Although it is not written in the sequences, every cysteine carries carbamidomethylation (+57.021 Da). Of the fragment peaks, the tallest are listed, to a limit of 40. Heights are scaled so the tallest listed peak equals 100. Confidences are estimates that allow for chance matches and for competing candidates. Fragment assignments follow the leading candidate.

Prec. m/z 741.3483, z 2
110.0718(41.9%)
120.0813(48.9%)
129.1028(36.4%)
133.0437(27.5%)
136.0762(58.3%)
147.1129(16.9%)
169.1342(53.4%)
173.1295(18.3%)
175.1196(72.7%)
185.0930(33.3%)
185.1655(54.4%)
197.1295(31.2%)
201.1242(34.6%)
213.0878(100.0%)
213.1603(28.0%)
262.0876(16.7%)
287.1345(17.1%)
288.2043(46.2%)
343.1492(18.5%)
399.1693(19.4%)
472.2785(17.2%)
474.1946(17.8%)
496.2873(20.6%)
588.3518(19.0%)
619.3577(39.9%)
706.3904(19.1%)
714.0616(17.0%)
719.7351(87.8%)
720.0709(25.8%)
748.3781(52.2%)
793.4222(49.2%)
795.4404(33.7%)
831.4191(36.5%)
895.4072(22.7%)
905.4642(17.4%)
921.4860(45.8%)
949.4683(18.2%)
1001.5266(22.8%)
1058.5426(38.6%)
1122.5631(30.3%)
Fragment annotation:
175.12 y1 +R
288.20 y2 +I
588.35 y6
748.38 y7 +C
895.41 y8 +M[+15.9949]
213.09 b2 +[+26.0157]-EG
474.19 b5 +FGG
831.42 y8-CH4SO
1001.53 y10-CH4SO
1058.54 y11-CH4SO
399.17 b4-H2O
185.09 a2
120.08 imm. F
133.04 imm. C(cam)
Peptide call: [+26.0157]-EGFGGLM[+15.9949]CSAAAIR
Confidence: highly likely, 85%
Modified residues: an acetaldehyde adduct on the N-terminus and oxidation on M7 | Calculated monoisotopic mass: 1480.6803 Da | Precursor mass error: +1.2 ppm | Share of listed intensity explained: 40% | Bond coverage: 7 of 13 | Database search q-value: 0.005 | Taxon: Homo sapiens | Precursor neutral mass: 1480.682 Da

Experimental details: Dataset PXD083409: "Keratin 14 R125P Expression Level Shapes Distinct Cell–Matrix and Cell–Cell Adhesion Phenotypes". This one is from Homo sapiens. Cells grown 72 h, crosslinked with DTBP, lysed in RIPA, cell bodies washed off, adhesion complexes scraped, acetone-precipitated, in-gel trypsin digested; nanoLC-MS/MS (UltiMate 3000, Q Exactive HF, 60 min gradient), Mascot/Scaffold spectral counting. Experimental condition: material: integrin adhesion complexes from keratinocytes; time: 72 h culture; extract: DTBP-crosslinked integrin adhesion complex isolation, in-gel trypsin digestion. The proteins were cleaved with trypsin. Run on Q Exactive HF.